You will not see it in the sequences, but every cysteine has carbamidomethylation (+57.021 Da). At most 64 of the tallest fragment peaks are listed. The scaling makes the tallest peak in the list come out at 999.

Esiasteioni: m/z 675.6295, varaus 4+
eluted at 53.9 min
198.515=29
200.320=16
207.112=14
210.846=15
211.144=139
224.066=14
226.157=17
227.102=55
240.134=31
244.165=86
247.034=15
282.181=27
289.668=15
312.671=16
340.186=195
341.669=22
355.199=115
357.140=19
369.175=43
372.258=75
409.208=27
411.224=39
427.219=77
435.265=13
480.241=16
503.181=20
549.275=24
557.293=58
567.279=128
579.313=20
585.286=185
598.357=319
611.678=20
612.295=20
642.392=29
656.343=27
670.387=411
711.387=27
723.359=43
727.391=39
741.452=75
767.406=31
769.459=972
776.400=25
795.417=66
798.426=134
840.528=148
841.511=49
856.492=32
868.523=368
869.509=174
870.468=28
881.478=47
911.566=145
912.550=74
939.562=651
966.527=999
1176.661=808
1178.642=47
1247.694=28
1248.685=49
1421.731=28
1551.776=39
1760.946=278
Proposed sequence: LRGETIVVAPIESSAPLPAAEPEKPK - 0.99
PTMs: none
Molecular formula: C121H203N31O38
Theoretical neutral mass: 2698.4905 Da
Explained intensity: 84%
Cleavages seen: 13 of 25
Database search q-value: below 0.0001
Residues whose order the peaks leave open: L1-I6, P10-E12, P16-L17, P18-A19, P22-E23, P25-K26
Assigned peaks:
211.144 int. PI
226.157 y2-H2O
227.102 int. EP
240.134 int. PAA
244.165 y2
282.181 int. API
340.186 int. PIE
355.199 y6-H2O(2+)
369.175 int. PAAE
372.258 y3
411.224 int. APIE
427.219 int. PIES
579.313 int. PLPAAE
585.286 int. PIESSA
598.357 y5
642.392 a6
670.387 b6
711.387 y14(2+)
727.391 y6
767.406 y15-NH3(2+)
769.459 b7
798.426 y7
840.528 a8
868.523 b8
911.566 a9
939.562 b9
966.527 y9
1176.661 y11
1178.642 y23-NH3(2+)
1247.694 y12
1760.946 y17

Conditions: Organism of origin: Sordaria macrospora. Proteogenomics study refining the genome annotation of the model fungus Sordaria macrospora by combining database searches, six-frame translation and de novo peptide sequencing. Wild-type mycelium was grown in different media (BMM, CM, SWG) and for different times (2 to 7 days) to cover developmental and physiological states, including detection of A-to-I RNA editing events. Sample conditions: strain: R19027 (wild type); genotype: wild type; genome: PRJNA391581; material: mycelium; time: 7 days; medium: BMM liquid medium; method: trypsin digestion, pH 8. Proteins were cut into peptides with trypsin.